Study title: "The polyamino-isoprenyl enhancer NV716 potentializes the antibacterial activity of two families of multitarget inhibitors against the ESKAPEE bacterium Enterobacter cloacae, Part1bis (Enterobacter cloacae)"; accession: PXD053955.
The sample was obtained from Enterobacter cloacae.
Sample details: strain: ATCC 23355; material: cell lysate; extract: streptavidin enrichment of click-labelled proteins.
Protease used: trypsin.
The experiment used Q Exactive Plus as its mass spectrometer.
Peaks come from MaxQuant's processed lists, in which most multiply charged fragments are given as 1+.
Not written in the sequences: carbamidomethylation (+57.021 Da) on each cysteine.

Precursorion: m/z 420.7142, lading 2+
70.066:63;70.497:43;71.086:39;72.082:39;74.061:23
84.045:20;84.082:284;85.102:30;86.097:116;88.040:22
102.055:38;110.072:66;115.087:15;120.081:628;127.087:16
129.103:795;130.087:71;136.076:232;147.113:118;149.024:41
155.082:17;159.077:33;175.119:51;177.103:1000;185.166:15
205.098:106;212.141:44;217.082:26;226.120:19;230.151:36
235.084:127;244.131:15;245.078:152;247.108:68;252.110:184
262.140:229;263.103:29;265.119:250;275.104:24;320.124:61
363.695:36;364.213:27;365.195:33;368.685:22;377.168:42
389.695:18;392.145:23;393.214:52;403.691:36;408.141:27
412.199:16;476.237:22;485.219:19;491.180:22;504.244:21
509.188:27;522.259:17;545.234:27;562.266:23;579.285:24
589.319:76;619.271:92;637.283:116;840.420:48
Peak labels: 147.113 y1, 262.140 y2, 377.168 y3, 476.237 y4, 589.319 y5, 363.695 y6(2+), 252.110 b2, 365.195 b3, 579.285 b5, 129.103 y1-18, 130.087 y1-17, 244.131 y2-18, 235.084 b2-17, 562.266 b5-17, 412.199 precursor-17(2+), 840.420 precursor, 72.082 imm(V), 84.082 imm(K-17), 86.097 imm(L/I), 88.040 imm(D), 110.072 imm(H)
Likeliest peptide: NHLVDDK [high, 99%]
Modifications: none
Matched intensity: 39%
Cleavages seen: 6 of 6
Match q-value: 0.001
Neutral mass: 839.414 Da
Specificity: one end was not made by the enzyme